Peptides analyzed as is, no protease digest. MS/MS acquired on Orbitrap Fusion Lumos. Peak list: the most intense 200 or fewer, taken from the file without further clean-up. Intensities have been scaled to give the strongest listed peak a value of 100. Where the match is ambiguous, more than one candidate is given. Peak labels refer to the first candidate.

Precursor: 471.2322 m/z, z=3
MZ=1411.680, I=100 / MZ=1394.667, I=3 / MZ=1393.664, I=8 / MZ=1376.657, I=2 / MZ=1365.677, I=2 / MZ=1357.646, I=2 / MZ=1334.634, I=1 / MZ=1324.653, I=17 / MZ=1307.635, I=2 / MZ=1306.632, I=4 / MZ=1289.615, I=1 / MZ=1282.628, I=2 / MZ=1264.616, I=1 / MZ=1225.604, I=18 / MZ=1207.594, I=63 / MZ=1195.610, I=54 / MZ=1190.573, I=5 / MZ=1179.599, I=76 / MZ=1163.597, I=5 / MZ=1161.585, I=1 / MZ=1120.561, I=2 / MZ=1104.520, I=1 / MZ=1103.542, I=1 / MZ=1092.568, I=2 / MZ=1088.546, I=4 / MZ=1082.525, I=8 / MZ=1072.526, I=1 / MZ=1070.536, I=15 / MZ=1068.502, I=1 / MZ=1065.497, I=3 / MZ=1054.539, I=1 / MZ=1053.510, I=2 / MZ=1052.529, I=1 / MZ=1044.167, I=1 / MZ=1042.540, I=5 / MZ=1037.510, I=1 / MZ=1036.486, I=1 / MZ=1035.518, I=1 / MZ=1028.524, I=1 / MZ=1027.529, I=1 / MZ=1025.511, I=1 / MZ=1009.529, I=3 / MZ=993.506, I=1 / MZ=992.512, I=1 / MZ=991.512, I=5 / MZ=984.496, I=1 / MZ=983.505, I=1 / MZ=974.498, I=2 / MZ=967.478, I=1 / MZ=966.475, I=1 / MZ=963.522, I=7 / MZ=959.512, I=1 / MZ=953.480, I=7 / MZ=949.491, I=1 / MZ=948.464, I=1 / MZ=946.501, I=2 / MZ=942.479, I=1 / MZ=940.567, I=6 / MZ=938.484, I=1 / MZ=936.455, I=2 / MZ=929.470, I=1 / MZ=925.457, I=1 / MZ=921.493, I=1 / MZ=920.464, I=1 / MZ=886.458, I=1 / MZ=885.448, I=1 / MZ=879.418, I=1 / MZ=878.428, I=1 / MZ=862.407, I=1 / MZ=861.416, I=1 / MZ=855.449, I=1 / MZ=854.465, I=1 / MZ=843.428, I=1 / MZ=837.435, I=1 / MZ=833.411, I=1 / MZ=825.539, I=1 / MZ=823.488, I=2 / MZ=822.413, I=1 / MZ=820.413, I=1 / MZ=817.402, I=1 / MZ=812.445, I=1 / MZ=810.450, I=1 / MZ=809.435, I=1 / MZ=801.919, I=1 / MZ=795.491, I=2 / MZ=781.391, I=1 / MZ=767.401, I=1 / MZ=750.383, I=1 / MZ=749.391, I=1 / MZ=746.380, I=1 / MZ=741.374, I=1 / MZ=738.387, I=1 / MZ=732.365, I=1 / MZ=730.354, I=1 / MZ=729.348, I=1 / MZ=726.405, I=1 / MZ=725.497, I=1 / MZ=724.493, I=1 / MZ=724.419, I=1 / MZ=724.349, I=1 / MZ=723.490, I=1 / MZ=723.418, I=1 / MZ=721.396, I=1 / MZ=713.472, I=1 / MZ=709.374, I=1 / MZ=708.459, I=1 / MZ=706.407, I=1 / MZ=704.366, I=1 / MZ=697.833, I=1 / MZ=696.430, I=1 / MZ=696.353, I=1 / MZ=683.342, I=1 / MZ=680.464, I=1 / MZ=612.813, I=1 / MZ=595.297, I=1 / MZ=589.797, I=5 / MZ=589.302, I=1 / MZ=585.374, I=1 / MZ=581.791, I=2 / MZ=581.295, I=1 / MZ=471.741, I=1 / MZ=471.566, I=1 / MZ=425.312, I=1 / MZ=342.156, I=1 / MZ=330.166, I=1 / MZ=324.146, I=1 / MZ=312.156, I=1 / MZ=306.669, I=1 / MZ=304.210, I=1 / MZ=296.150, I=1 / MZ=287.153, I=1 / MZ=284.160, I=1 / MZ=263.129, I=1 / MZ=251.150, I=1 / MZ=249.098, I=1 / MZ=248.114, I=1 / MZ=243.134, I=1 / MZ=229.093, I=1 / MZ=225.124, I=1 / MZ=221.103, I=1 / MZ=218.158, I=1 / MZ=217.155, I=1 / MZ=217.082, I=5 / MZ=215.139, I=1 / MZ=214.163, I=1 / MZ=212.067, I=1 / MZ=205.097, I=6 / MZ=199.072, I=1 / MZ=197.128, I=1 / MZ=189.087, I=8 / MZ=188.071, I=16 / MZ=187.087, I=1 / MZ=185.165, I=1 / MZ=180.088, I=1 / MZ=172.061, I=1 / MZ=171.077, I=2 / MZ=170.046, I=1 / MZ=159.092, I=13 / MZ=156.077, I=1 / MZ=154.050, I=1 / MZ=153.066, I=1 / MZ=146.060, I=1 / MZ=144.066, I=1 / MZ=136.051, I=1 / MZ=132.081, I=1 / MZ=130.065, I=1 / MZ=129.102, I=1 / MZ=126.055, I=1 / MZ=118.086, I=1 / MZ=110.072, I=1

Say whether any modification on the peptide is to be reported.
No, nothing to report.

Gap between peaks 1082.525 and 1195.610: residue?
Observed difference: 113.085. Matching residue: leucine or isoleucine (L/I). Residue mass: 113.084.

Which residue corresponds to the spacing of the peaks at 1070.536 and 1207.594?
That is a gap of 137.058, so it matches histidine (H) (residue mass 137.059).

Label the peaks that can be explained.
- y1, 205.097
- y2, 342.156
- y5, 683.342
- y7, 953.480
- y8, 1082.525
- y9, 1195.610
- y10, 1324.653
- b2, 217.082
- b3, 330.166
- b6, 729.348
- b7, 885.448
- b8, 942.479
- b9, 1070.536
- b10, 1207.594
- y1-H2O, 187.087
- y2-H2O, 324.146
- y6-NH3, 822.413
- y7-NH3, 936.455
- y8-NH3, 1065.497
- y9-H2O^2, 589.302
- y9-NH3^2, 589.797
- y10-H2O, 1306.632
- b2-H2O, 199.072
- b3-H2O, 312.156
- b8-NH3, 925.457
- b9-H2O, 1052.529
- b9-NH3, 1053.510
- b10-NH3, 1190.573
- b10-H2O^2, 595.297
- a2, 189.087
- a9, 1042.540
- a10, 1179.599
- precursor, 1411.680
- internal-EL-CO, 215.139
- internal-EL-H2O, 225.124
- internal-EL, 243.134
- Imm-H, 110.072
- Imm-W, 159.092
- b6+i, 730.354
- b7+i, 886.458
- y10-H2O+i, 1307.635

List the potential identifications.
SELENRRGQHW
ID confidence: 0.99

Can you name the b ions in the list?
b2, b3, b6, b7, b8, b9 and b10.

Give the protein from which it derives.
Adenylate kinase 4, mitochondrial (AK4, P27144), residues 75 to 85.

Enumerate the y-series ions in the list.
y1, y2, y5, y7, y8, y9 and y10.